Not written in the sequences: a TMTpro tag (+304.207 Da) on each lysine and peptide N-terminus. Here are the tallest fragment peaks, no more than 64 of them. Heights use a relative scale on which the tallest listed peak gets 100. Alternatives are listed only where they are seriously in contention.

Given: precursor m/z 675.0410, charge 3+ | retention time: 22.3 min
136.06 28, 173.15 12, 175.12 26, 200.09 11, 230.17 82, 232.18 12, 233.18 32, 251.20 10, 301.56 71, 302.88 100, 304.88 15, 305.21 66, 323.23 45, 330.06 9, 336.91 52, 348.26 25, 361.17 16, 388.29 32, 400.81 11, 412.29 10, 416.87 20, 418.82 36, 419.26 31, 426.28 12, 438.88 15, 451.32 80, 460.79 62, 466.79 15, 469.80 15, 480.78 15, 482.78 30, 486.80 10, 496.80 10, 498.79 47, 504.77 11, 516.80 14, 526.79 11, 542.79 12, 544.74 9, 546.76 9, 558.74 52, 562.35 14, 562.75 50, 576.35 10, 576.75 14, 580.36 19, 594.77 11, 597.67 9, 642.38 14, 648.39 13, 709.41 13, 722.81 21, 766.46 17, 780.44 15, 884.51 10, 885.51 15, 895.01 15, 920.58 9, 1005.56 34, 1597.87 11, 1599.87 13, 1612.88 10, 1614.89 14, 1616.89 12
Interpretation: NKS[Phospho]PQAEEK (prob. 0.99)
PTMs: phosphorylation on S3 | Formula: C66[13C]21H147N16[15N]6O29P | Precursor error: +2.1 ppm | Cleavages seen: 7 of 8 | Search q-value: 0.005 | Source protein: DnaJ homolog subfamily B member 4 (Dnajb4, Q9D832) | Location: 36-44 | Protein's organism: Mus musculus | Order not fixed by the main ion series: P4-Q5
Marked peaks: y1 = 451.32, y2 = 580.36, y3 = 709.41, y4 = 780.44, y6 = 1005.56, b1 = 419.26, b2++ = 426.28, y2-H2O = 562.35, b3-H3PO4 = 920.58, b3-H3PO4++ = 460.79, parent-H3PO4+++ = 642.38, whole tag = 305.21

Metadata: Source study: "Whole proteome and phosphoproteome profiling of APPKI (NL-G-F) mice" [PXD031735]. The origin of the sample is Mus musculus. Recorded for this sample: material: brain. Protein cleavage by trypsin. The mass spectrometer used was Q Exactive HF, with HCD as the fragmentation method.